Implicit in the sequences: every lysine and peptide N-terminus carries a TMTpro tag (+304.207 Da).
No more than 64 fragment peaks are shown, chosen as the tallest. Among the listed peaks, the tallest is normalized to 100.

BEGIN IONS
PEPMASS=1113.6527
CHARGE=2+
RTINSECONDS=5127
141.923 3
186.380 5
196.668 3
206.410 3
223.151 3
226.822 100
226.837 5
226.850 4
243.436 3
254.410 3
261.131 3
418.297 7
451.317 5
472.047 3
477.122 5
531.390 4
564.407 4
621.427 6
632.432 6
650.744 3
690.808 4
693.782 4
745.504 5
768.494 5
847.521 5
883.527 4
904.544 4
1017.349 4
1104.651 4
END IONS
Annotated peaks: 451.317 y1; 564.407 y2; 621.427 y3; 768.494 y4; 883.527 y5; 418.297 b1; 531.390 b2; 632.432 b3; 847.521 b5; 904.544 b6; 1104.651 prec-H2O++
Candidates, best first: {"LLTSQGPGTAIDFGLK": "99%"}
Theoretical neutral mass: 2225.2917 Da | Precursor error: -0.4 ppm | Share of listed intensity explained: 24% | Bonds covered: 10 of 15 | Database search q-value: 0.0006 | Precursor neutral mass: 2225.291 Da

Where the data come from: Enzymatic digestion was performed using trypsin. The measurements were made on Orbitrap Fusion Lumos.